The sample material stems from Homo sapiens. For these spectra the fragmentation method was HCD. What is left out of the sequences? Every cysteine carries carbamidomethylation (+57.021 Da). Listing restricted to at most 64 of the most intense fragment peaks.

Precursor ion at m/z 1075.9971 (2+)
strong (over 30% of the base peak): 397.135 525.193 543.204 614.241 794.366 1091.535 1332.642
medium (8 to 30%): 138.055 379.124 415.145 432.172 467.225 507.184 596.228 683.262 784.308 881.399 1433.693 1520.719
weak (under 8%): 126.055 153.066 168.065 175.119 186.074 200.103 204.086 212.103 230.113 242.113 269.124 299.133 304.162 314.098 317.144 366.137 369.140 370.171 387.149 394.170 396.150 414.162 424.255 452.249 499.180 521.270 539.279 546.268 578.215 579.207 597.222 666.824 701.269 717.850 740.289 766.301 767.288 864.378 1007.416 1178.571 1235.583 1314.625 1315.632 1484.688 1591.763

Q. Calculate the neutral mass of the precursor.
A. Neutral mass = 2 × (m/z − 1.00728) = 2149.980 Da.

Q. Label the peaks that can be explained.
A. 175.119 = y1; 304.162 = y2; 467.225 = y3; 794.366 = y6; 881.399 = y7; 1091.535 = y9; 1178.571 = y10; 1235.583 = y11; 1332.642 = y12; 666.824 = y12^2; 1433.693 = y13; 1520.719 = y14; 1591.763 = y15; 432.172 = b4; 864.378 = y7-NH3; 1314.625 = y12-H2O; 314.098 = b3-NH3; 414.162 = b4-H2O; 415.145 = b4-NH3; 543.204 = b5-NH3; 614.241 = b6-NH3; 701.269 = b7-NH3; 200.103 = int. QA; 212.103 = int. TQ-H2O; 230.113 = int. TQ; 242.113 = int. PGS; 299.133 = int. STQ-H2O; 317.144 = int. STQ; 452.249 = int. PGSPL; 539.279 = int. PGSPLS; 1315.632 = y12-H2O 13C

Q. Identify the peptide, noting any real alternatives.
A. QDSTQASTPGSPLSPTEYER (confident, 99%)

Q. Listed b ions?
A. b4.

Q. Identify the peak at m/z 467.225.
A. mz=467.225; ion=y3; description=the last 3 residues (YER), charge 1+

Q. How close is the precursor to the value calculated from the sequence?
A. The theoretical value, m/z 1075.9955, yields a relative error of +1.5 ppm.

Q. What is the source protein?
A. Acrosin-binding protein (ACRBP, Q8NEB7), residues 26 to 45.